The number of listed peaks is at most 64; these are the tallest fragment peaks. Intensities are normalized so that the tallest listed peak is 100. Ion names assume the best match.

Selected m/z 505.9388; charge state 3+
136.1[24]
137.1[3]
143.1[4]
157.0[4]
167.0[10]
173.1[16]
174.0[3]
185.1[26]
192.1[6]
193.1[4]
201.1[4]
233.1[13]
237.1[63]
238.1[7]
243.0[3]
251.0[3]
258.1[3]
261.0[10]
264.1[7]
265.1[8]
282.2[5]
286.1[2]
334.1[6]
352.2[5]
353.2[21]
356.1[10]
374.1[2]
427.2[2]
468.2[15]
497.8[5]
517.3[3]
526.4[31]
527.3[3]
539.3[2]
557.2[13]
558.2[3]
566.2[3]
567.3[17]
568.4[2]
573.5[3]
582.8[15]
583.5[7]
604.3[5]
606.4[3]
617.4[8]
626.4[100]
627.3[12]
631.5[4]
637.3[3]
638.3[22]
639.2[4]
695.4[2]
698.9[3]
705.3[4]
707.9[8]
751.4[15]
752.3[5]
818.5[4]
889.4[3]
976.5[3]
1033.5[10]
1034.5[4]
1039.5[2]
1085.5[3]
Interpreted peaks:
185.1,y1 +R[Label:13C(6)15N(4)]
557.2,y5
497.8,y9^2
526.4,y10^2 +G
582.8,y11^2 +L
626.4,y12^2 +S
707.9,y13^2 +Y
265.1,b2 +TY
352.2,b3 +S
233.1,b4^2 +L
167.0,y1-H2O
356.1,y3-NH3
539.3,y5-H2O
705.3,y6-H2O
1033.5,y10-H2O
617.4,y12-H2O^2
334.1,b3-H2O
237.1,a2
136.1,Y immonium
558.2,y5 13C
Peptide: TYSLGSALR[Label:13C(6)15N(4)]PSTSR[Label:13C(6)15N(4)]
Confidence in the match: 99%
Other contenders: nothing close
Monoisotopic mass: 1514.7956 Da
Precursor mass error: -0.7 ppm
Protein match: Vimentin (VIM, P08670)
Position in protein: 37-50
Measured neutral mass: 1514.795 Da
Stretches of unproven order: S6-R9, P10-S13

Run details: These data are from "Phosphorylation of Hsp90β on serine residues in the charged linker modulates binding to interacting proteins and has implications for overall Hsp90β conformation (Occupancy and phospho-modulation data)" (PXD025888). The origin of the sample is Homo sapiens. Spectra from Orbitrap Fusion. Fragments were measured at unit resolution, so match them within 0.5 m/z.